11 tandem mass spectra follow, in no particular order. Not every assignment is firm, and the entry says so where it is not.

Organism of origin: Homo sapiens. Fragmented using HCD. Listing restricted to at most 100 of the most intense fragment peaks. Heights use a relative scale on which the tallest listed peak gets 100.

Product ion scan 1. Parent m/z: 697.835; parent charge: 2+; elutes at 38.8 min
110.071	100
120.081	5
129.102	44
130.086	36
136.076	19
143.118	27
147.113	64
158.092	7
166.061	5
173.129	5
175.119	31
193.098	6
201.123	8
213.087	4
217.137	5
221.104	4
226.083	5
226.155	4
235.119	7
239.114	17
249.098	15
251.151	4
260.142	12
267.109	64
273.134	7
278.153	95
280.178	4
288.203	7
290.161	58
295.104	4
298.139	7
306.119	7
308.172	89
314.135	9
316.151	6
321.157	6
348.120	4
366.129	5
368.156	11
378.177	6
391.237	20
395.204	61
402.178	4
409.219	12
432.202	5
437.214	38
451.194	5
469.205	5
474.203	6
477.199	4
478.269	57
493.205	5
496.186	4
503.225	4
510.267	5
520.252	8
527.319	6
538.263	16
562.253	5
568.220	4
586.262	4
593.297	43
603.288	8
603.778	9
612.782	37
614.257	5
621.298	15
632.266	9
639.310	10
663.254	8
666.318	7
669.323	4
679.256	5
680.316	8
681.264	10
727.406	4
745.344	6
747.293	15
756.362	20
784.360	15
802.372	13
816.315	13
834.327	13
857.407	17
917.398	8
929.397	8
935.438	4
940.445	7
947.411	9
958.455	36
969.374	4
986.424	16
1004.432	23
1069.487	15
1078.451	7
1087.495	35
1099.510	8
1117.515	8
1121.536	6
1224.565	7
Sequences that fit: {"GIHETTYN[Deamidated]SIMK": "firm, 99%"}
Mods: deamidation on N8 | Calculated monoisotopic mass: 1393.6548 Da | Cleavages seen: 11 of 11
Fragment annotation: y1 (147.113), y2 (278.153), y3 (391.237), y4 (478.269), y5 (593.297), y6 (756.362), y7 (857.407), y8 (958.455), y9 (1087.495), y10 (1224.565), y10++ (612.782), y11++ (669.323), b3 (308.172), b4 (437.214), b5 (538.263), b6 (639.310), b7 (802.372), b8 (917.398), b9 (1004.432), b10 (1117.515), y1-H2O (129.102), y1-NH3 (130.086), y2-H2O (260.142), y8-H2O (940.445), y9-H2O (1069.487), y10-H2O++ (603.778), b3-H2O (290.161), b5-H2O (520.252), b6-H2O (621.298), b7-H2O (784.360), b9-H2O (986.424), b10-H2O (1099.510), a2 (143.118), a3 (280.178), a4 (409.219), a5 (510.267), SI-CO internal (173.129), SI internal (201.123), HE-CO internal (239.114), HE-H2O internal (249.098), IH internal (251.151), HE internal (267.109), N[Deamidated]SI-H2O internal (298.139), N[Deamidated]SI internal (316.151), YN[Deamidated]S-H2O internal (348.120), YN[Deamidated]S internal (366.129), HET internal (368.156), HETT internal (469.205), immonium H (110.071), immonium Y (136.076)

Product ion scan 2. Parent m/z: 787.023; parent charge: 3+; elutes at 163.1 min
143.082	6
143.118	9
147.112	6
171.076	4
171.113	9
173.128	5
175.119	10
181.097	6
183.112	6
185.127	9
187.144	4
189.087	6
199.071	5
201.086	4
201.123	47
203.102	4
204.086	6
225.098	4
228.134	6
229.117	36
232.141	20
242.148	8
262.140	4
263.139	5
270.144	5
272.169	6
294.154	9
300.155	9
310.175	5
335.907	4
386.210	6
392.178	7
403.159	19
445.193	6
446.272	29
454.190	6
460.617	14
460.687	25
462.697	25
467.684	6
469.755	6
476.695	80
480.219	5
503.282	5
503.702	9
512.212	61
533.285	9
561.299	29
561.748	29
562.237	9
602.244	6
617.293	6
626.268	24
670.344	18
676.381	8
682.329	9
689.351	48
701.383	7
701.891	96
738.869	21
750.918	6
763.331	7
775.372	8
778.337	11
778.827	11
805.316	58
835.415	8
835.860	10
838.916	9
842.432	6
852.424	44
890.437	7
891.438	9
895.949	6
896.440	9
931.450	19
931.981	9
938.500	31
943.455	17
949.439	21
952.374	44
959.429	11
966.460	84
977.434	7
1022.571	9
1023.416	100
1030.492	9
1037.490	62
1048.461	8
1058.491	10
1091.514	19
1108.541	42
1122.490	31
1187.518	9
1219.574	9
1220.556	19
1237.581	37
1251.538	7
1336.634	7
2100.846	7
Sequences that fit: {"REM[Oxidation]EENFAVEAANYQDTIGR": "firm, 99%"}
Mods: oxidation on M3 | Calculated monoisotopic mass: 2358.0546 Da | Cleavages seen: 14 of 19
Fragment annotation: y1 (175.119), y2 (232.141), y4 (446.272), y5 (561.299), y6 (689.351), y7 (852.424), y8 (966.460), y9 (1037.490), y10 (1108.541), y11 (1237.581), y12 (1336.634), b4 (562.237), b6 (805.316), b6++ (403.159), b7 (952.374), b7++ (476.695), b8 (1023.416), b8++ (512.212), b9 (1122.490), b9++ (561.748), b10 (1251.538), b10++ (626.268), b14++ (835.860), y8-NH3 (949.439), y10-NH3 (1091.514), y11-H2O (1219.574), y11-NH3 (1220.556), b7-H2O++ (467.684), b8-NH3++ (503.702), b9-CH4SO (1058.491), AA internal (143.082), AV-CO internal (143.118), AV internal (171.113), EA internal (201.086), VE-CO internal (201.123), VE internal (229.117), AVE internal (300.155)

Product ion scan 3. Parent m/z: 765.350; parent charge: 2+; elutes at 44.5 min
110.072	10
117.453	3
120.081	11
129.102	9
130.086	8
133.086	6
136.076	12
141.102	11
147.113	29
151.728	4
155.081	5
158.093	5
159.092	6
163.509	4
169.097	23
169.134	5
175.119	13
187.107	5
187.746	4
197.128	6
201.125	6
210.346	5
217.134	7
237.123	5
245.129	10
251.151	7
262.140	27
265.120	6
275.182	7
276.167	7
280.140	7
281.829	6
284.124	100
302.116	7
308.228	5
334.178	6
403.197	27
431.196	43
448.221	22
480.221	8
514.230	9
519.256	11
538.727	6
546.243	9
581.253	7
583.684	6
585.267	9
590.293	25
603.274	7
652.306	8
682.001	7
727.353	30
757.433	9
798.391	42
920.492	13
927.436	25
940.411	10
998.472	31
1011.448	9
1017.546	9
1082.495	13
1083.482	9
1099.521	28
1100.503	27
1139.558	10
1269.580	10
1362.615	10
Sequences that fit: {"PADFTAEAHAAWDK": "good, 90%"}
Mods: none | Calculated monoisotopic mass: 1528.6947 Da | Cleavages seen: 12 of 13
Fragment annotation: y1 (147.113), y2 (262.140), y3 (448.221), y4 (519.256), y5 (590.293), y6 (727.353), y7 (798.391), y8 (927.436), y9 (998.472), y10 (1099.521), b2 (169.097), b3 (284.124), b4 (431.196), b6 (603.274), b9 (940.411), b10 (1011.448), b11 (1082.495), y1-H2O (129.102), y1-NH3 (130.086), b5-H2O (514.230), b6-H2O (585.267), a2 (141.102), a4 (403.197), AHA internal (280.140), WD internal (302.116), immonium H (110.072), immonium F (120.081), immonium W (159.092)

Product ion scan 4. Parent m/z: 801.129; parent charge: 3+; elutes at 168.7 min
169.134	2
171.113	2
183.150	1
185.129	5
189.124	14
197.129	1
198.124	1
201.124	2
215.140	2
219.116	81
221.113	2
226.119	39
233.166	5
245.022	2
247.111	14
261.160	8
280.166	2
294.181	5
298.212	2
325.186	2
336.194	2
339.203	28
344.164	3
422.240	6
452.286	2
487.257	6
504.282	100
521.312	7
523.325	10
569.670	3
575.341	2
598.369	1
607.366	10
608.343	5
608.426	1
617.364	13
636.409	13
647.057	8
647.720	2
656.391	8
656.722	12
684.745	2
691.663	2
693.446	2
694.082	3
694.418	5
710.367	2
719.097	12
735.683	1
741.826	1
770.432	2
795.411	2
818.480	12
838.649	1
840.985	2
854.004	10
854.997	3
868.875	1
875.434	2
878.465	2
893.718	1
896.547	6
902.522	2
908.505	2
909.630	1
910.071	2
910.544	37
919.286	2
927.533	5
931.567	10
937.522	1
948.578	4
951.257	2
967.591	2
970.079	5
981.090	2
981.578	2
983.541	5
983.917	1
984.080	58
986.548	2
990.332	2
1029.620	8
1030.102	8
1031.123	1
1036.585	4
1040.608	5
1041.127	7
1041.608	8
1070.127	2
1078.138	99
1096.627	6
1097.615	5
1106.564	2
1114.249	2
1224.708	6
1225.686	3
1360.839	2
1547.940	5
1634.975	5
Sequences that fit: {"M[Oxidation]VPPVQVSPLIKLGRYSALFLG": "firm, 99%"}
Mods: oxidation on M1 | Calculated monoisotopic mass: 2400.3603 Da | Cleavages seen: 11 of 21
Fragment annotation: y2 (189.124), y3 (336.194), y9 (983.541), y10 (1096.627), y11 (1224.708), y14 (1547.940), y15 (1634.975), y17++ (931.567), y18++ (981.090), y19++ (1029.620), y20++ (1078.138), y20+++ (719.097), b2 (247.111), b3 (344.164), y2-H2O (171.113), y8-H2O (908.505), b3-CH4SO (280.166), a2 (219.116), VPP internal (294.181), PVQ internal (325.186), PPVQ internal (422.240), PPVQV internal (521.312), PPVQVS internal (608.343)

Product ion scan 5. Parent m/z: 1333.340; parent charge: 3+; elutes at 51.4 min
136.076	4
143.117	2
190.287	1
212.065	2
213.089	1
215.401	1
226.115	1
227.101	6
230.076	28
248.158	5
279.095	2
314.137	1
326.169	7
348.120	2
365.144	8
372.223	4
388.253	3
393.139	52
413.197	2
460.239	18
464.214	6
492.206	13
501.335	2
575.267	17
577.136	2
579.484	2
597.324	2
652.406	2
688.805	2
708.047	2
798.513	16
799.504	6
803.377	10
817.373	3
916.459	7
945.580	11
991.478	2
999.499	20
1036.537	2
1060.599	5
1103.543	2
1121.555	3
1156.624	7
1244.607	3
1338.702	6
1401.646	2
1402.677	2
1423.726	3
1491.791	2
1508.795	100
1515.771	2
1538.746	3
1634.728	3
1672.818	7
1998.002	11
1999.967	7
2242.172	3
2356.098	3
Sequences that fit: {"[Acetyl]-IKLQEEERERRDNYVPEVSALDQEIIEVDPDTK": "tentative, 60%"}
Fragment annotation: y2 (248.158), y4 (460.239), y5 (575.267), y7 (803.377), y8 (916.459), y15 (1672.818), y18 (1998.002), y18++ (999.499), y20-H2O++ (1121.555), b11-H2O (1491.791), VPE internal (326.169), DNY internal (393.139), DNYV internal (492.206), PEVSAL internal (597.324), immonium Y (136.076)

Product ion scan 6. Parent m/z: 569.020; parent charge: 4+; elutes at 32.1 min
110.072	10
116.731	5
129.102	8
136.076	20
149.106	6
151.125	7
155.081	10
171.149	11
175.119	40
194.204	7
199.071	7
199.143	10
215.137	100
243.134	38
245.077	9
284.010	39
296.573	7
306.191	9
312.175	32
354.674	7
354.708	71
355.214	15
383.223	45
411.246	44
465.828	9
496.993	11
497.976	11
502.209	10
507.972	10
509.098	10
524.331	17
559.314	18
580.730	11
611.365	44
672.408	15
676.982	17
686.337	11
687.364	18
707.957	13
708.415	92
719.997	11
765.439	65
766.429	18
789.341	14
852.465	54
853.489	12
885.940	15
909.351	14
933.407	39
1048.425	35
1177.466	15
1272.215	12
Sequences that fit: {"[Gln->pyro-Glu]-QMWISKQEYDESGPSIVHR": "good, 90%"}
Mods: cyclisation to pyroglutamate on the N-terminus | Calculated monoisotopic mass: 2272.0583 Da | Cleavages seen: 8 of 18
Fragment annotation: y1 (175.119), y2 (312.175), y3 (411.246), y4 (524.331), y5 (611.365), y5++ (306.191), y6 (708.415), y6++ (354.708), y7 (765.439), y7++ (383.223), y8 (852.465), GP internal (155.081), DE internal (245.077), immonium H (110.072), immonium Y (136.076)

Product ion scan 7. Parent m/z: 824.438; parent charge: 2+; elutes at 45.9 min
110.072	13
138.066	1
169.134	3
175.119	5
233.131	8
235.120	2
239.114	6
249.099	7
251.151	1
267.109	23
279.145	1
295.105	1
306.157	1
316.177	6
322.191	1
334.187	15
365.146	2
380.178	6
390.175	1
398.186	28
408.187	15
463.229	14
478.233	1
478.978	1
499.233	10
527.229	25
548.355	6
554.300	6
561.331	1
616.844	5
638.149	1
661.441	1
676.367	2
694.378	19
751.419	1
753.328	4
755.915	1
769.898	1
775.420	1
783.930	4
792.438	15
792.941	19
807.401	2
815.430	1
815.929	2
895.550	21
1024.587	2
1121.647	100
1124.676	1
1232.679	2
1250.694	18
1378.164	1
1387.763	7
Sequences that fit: {"M[Oxidation]IHEPEPHILLFR": "firm, 99%"}
Mods: oxidation on M1 | Calculated monoisotopic mass: 1646.8603 Da | Cleavages seen: 9 of 12
Fragment annotation: y1 (175.119), y2 (322.191), y4 (548.355), y5 (661.441), y7 (895.550), y8 (1024.587), y9 (1121.647), y9++ (561.331), y10 (1250.694), y11 (1387.763), y11++ (694.378), b3 (398.186), b4 (527.229), b6 (753.328), y10-H2O (1232.679), y10-H2O++ (616.844), b3-CH4SO (334.187), b3-H2O (380.178), b4-CH4SO (463.229), a2 (233.131), a4 (499.233), parent-CH4SO++ (792.438), parent-H2O++ (815.430), parent-NH3++ (815.929), PH internal (235.120), HE-CO internal (239.114), HE-H2O internal (249.099), IH internal (251.151), HE internal (267.109), immonium H (110.072), parent-CH4SO++ M+1 (792.941)

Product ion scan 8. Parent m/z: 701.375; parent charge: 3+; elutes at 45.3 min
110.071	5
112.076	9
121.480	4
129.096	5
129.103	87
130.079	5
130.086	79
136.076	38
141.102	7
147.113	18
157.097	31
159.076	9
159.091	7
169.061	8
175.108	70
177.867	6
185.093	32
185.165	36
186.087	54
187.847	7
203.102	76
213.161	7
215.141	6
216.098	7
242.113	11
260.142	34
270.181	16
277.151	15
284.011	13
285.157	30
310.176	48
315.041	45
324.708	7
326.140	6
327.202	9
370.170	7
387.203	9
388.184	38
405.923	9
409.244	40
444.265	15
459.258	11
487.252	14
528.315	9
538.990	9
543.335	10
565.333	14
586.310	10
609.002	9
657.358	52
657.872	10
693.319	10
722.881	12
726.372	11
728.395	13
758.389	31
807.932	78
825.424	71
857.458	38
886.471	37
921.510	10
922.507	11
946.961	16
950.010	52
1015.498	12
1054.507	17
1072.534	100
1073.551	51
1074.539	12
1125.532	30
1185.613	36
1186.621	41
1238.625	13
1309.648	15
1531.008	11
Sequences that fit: {"[Carbamyl]-NFQKVEKIGEGTYGVVYK": "good, 90%"}
Mods: carbamylation on the N-terminus | Calculated monoisotopic mass: 2101.0844 Da | Cleavages seen: 10 of 17
Fragment annotation: y1 (147.113), y2 (310.176), y3 (409.244), y5 (565.333), y6 (728.395), y8 (886.471), y9 (1015.498), y10 (1072.534), y11 (1185.613), y12++ (657.358), y1-H2O (129.103), y1-NH3 (130.086), y10-H2O (1054.507), immonium Y (136.076), y11 M+1 (1186.621)

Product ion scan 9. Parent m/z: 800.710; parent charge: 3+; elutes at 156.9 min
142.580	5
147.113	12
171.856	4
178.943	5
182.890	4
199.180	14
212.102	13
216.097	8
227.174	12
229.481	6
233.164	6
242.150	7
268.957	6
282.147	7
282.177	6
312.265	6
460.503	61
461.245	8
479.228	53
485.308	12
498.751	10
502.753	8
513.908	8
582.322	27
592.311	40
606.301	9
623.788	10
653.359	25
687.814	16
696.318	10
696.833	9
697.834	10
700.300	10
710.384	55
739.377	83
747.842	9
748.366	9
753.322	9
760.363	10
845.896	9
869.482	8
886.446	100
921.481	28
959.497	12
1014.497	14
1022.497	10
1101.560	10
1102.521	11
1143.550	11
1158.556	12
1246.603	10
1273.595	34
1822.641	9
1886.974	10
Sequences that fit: {"GILSMANAGPNTN[Deamidated]GSQFFIC[Carbamidomethyl]TAK": "good, 90%"}
Mods: deamidation on N13 and carbamidomethylation on C20 | Calculated monoisotopic mass: 2399.1250 Da | Cleavages seen: 9 of 22
Fragment annotation: y1 (147.113), y4 (479.228), y5 (592.311), y6 (739.377), y7 (886.446), y8 (1014.497), y10 (1158.556), y11 (1273.595), y12++ (687.814), y8-H2O++ (498.751), IL-CO internal (199.180), PN internal (212.102), NT internal (216.097), IL internal (227.174)

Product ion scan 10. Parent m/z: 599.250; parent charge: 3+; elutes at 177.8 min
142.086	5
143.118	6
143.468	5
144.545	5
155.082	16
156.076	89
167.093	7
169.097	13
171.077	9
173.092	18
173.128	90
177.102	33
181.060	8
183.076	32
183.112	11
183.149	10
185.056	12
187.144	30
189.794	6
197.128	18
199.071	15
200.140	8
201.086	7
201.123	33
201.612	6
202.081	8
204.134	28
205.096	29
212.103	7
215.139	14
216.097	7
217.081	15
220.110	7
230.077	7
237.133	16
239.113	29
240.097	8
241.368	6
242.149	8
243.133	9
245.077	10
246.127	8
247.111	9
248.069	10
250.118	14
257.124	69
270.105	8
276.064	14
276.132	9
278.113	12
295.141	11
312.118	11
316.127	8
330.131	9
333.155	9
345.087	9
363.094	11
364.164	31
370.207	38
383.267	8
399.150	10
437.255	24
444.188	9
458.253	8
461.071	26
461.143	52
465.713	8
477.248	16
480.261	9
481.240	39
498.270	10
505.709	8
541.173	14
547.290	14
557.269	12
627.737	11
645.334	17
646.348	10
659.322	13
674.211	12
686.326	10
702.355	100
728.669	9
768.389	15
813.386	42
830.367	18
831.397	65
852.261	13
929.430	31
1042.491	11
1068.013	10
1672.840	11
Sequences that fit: {"EAESC[Carbamidomethyl]DC[Carbamidomethyl]LQ[Deamidated]GFQLTH": "good, 95%"}
Mods: carbamidomethylation on C5, carbamidomethylation on C7 and deamidation on Q9 | Calculated monoisotopic mass: 1794.7189 Da | Cleavages seen: 9 of 14
Fragment annotation: y1 (156.076), y2 (257.124), y3 (370.207), y4 (498.270), y5 (645.334), y6 (702.355), y7 (831.397), b2 (201.086), b3 (330.131), y2-H2O (239.113), y4-NH3 (481.240), y7-H2O (813.386), b2-H2O (183.076), b3-H2O (312.118), b4-H2O (399.150), b6-H2O (674.211), a2 (173.092), GFQ internal (333.155), SC[Carbamidomethyl]D-H2O internal (345.087), SC[Carbamidomethyl]D internal (363.094)

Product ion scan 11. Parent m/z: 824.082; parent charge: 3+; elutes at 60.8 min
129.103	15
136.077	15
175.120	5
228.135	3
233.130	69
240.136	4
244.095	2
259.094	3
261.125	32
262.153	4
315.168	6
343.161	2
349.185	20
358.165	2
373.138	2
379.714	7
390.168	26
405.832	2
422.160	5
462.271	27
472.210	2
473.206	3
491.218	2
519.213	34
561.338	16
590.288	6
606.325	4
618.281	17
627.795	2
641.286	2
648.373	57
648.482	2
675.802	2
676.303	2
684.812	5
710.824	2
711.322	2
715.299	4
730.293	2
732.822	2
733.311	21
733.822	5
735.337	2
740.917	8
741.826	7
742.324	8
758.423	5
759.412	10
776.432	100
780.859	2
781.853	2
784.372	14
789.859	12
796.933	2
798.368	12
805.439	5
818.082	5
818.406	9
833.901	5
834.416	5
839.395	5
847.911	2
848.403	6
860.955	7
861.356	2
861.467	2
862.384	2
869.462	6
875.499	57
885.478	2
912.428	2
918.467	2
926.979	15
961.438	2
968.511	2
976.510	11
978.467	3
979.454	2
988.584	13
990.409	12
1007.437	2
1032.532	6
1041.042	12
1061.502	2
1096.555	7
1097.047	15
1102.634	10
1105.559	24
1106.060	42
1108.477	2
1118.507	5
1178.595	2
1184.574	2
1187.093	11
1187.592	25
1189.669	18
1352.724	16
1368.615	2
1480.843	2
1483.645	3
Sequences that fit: {"PYEEVDQEKYSNLVQSVLSSR": "firm, 99%"}
Mods: none | Calculated monoisotopic mass: 2469.2023 Da | Cleavages seen: 20 of 20
Fragment annotation: y1 (175.120), y2 (262.153), y3 (349.185), y4 (462.271), y5 (561.338), y6 (648.373), y7 (776.432), y8 (875.499), y9 (988.584), y10 (1102.634), y11 (1189.669), y12 (1352.724), y13 (1480.843), y13++ (740.917), y14++ (805.439), y15++ (869.462), y16++ (926.979), y17++ (976.510), y18++ (1041.042), y19++ (1105.559), y20++ (1187.093), b2 (261.125), b3 (390.168), b4 (519.213), b5 (618.281), b6 (733.311), b7 (861.356), b8 (990.409), b9 (1118.507), b10++ (641.286), b11 (1368.615), b11++ (684.812), b12++ (741.826), b13++ (798.368), b14++ (847.911), y7-H2O (758.423), y7-NH3 (759.412), y7-H2O++ (379.714), y14-NH3++ (796.933), y15-NH3++ (860.955), y16-NH3++ (918.467), y18-NH3++ (1032.532), y19-H2O++ (1096.555), y19-NH3++ (1097.047), b6-H2O (715.299), b11-H2O++ (675.802), b11-NH3++ (676.303), b12-H2O++ (732.822), b13-NH3++ (789.859), b14-NH3++ (839.395), a2 (233.130), a4 (491.218), a5 (590.288), parent-H2O+++ (818.082), parent-NH3+++ (818.406), NL internal (228.135), DQ internal (244.095), EE internal (259.094), SNL internal (315.168), VDQ internal (343.161), EEV internal (358.165), DQE internal (373.138), YEE internal (422.160), EVDQ internal (472.210), immonium Y (136.077), b12++ M+1 (742.324), y19++ M+1 (1106.060), y20++ M+1 (1187.592)